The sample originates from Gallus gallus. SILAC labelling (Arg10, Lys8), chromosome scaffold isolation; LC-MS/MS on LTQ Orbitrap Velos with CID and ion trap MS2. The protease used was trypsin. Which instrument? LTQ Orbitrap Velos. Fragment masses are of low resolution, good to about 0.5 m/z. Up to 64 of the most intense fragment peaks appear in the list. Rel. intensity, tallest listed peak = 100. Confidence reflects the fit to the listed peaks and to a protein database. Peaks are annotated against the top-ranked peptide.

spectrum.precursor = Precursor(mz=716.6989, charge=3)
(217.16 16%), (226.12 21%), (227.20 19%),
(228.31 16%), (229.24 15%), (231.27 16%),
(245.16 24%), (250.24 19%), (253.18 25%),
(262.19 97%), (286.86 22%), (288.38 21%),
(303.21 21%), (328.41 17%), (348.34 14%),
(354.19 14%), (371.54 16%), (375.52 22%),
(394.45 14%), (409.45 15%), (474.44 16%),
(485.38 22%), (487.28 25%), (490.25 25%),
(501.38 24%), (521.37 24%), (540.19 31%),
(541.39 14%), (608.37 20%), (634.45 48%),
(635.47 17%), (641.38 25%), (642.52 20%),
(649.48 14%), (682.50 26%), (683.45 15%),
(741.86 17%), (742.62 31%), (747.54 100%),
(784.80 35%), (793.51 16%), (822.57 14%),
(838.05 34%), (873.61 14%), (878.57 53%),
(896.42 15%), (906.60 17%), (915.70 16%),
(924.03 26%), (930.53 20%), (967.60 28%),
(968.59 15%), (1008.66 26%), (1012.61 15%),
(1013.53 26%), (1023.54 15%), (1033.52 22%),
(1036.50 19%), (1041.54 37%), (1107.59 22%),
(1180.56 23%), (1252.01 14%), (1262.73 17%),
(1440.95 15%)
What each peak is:
262.19 y2
474.44 y4
634.45 y5
747.54 y6
878.57 y7
1041.54 y8
521.37 y8++
303.21 b3
1008.66 b9
1107.59 b10
838.05 b14++
635.47 y5 M+1
Proposed peptide: NTSQVLLHDVYMLC[Carbamidomethyl]VLDK
Match confidence: high
Modifications: carbamidomethylation on C14; Elemental formula: C94H154N24O29S2; Theoretical neutral mass: 2147.0755 Da; Explained intensity: 33%; Bonds covered: 8 of 17; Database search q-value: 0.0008; From protein: UTP4 small subunit processome component (UTP4, A0A8V0XWI9); Position in protein: 587-604; Order not fixed by the main ion series: N1-S3, Q4-D9, V15-L16, D17-K18